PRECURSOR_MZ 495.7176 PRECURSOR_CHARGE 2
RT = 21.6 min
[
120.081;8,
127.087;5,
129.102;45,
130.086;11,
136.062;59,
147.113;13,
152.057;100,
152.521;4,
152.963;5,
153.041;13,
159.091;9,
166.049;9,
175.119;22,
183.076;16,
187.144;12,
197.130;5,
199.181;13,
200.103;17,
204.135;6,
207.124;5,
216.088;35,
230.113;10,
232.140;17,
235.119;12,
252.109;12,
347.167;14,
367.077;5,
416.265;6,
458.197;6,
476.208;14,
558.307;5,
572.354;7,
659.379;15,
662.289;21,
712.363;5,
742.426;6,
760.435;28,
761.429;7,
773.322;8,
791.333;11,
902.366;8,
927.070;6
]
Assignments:
- 159.091: imm W
- 183.076: b2-NH3
- 200.103: b2
- 232.140: y2
- 347.167: y3
- 458.197: b7++
- 476.208: y4
- 662.289: y5
- 773.322: y6-H2O
- 791.333: y6
- 902.366: y7-NH3
What it could be:
#1 AQEWEDRG: 99%
Mods: none
Formula: C41H59N13O16
Calculated mass: 989.4203 Da
Share of listed intensity explained: 22%
Bond coverage: 6 of 7
Protein: Glycerol kinase (glpK, B4F166)
Protein positions: 503-510
Residues the ladder does not order: A1-Q2
Likely also present: TQTSGVQIR, 2+, precursor 495.27. Ions: y1 175.119, b2 230.113, y3 416.265, y5 572.354, y6 659.379, y7 760.435

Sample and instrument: Organisms in this study: Candida albicans and Proteus mirabilis HI4320. The sample: strain: HI4320; medium: KBM cell culture medium; treatment: none (unconditioned medium); time: 5 h. The sample was digested using trypsin. MS used: Q Exactive HF.